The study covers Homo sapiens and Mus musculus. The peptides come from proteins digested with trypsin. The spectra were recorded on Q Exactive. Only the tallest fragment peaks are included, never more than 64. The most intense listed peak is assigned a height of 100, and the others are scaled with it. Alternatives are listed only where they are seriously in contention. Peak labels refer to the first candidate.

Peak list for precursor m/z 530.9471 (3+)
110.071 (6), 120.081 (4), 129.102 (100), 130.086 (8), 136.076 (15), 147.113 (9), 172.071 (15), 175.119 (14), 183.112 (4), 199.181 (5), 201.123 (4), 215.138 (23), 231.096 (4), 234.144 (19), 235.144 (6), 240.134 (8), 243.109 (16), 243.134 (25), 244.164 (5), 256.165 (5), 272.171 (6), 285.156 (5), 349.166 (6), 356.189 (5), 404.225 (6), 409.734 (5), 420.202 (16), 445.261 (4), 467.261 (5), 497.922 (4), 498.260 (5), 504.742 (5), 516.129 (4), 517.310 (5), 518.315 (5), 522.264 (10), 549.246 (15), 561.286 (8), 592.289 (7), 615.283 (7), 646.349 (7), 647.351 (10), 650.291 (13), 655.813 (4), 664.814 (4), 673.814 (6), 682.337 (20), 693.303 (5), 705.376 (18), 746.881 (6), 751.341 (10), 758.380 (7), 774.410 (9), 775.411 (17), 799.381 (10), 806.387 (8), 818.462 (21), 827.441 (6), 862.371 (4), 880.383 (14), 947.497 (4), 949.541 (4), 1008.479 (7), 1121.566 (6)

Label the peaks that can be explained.
y1 = 175.119, y3 = 349.166, y4 = 420.202, y5 = 549.246, y6 = 650.291, y7 = 751.341, y8 = 880.383, y9 = 1008.479, y9 2+ = 504.742, y10 = 1121.566, y10 2+ = 561.286, y12 2+ = 682.337, y13 3+ = 497.922, y8-H2O = 862.371, y13 3+ iso1 = 498.260

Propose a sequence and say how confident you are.
VKNQLKETTEAACR
Confidence in the match: 0.99